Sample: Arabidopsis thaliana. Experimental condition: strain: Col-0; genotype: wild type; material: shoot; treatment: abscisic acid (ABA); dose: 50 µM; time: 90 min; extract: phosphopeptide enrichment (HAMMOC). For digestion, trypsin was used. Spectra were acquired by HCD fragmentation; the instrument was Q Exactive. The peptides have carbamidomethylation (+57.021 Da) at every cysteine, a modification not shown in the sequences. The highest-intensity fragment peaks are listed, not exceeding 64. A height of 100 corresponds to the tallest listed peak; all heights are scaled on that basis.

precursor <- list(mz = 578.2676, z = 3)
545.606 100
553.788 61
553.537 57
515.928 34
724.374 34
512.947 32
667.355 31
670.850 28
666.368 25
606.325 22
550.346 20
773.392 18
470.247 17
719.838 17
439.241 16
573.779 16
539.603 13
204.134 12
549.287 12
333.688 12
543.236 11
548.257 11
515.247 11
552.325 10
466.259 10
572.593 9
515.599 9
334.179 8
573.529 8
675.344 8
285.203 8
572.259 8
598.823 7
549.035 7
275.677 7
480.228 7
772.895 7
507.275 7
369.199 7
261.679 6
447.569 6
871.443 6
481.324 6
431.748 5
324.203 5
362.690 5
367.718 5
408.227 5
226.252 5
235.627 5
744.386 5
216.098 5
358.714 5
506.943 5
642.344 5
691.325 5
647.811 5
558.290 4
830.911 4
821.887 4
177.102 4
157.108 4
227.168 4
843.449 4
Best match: RKPVS[Phospho]PSQS[Phospho]PTGFGK (confidence 0.98)
Chemical formula: C69H115N21O27P2
Theoretical neutral mass: 1731.7747 Da
Precursor error: +3.6 ppm
Intensity explained: 29%
Bonds covered: 6 of 14
Observed mass: 1731.781 Da
Annotation: y2 = 204.134 | b5-H3PO4^2+ = 275.677 | b2 = 285.203 | b6-H3PO4^2+ = 324.203 | y3-NH3 = 334.179 | b7-H3PO4^2+ = 367.718 | y4 = 408.227 | b8-H3PO4^2+ = 431.748 | b4 = 481.324 | b9-H3PO4^2+ = 515.247 | y10^2+ = 543.236 | prec-H3PO4^3+ = 545.606 | b5-H3PO4 = 550.346 | prec-H2O^3+ = 572.259 | prec-NH3^3+ = 572.593 | y6 = 606.325 | y7-H3PO4 = 675.344